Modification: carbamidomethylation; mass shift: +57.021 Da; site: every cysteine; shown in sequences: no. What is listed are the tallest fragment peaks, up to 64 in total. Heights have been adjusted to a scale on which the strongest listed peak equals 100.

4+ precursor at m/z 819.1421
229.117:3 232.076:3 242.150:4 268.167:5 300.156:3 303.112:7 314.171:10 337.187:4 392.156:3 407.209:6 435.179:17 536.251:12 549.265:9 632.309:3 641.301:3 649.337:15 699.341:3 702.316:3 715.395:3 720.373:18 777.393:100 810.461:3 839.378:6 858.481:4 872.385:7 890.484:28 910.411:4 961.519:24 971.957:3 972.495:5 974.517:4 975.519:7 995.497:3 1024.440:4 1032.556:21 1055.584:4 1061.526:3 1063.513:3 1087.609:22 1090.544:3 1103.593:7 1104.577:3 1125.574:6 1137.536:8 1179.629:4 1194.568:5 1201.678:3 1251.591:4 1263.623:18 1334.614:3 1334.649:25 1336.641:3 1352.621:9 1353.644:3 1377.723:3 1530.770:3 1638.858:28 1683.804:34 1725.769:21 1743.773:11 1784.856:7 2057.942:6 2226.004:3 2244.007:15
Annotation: 407.209: y3 +TMR, 536.251: y4 +E, 649.337: y5 +I, 720.373: y6 +A, 777.393: y7 +G, 890.484: y8 +L, 961.519: y9 +A, 1032.556: y10 +A, 1103.593: y11 +A, 1263.623: y12 +C, 632.309: y12^2, 1334.649: y13 +A, 1530.770: y15 +PV, 1125.574: y23^2, 314.171: b3 +AEI, 702.316: b7, 839.378: b8 +H, 910.411: b9 +A, 1024.440: b11 +GG, 1137.536: b12 +L, 1194.568: b13 +G, 1251.591: b14 +G, 1352.621: b15 +T, 1743.773: b19, 872.385: b19^2, 1683.804: y17-H2O, 1334.614: b15-H2O, 1725.769: b19-H2O, 232.076: AC internal, 242.150: ALG internal, 268.167: PVA internal, 303.112: ACA internal, 392.156: YGGN internal
Leading candidate: AEIMDAAHAGGLGGTYGGNPVACAAALGAIETMR
Estimated confidence: almost certain
Could also be: none
Theoretical neutral mass: 3272.5377 Da
Mass error: +0.5 ppm
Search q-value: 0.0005
Precursor neutral mass: 3272.539 Da

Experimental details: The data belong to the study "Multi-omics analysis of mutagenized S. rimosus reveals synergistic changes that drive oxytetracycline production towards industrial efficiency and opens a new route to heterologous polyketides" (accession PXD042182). Derived from Streptomyces rimosus subsp. rimosus. The sample was digested using trypsin. Which instrument? Q Exactive HF. Where isotope peaks gave a fragment's charge, it was converted to its singly charged m/z.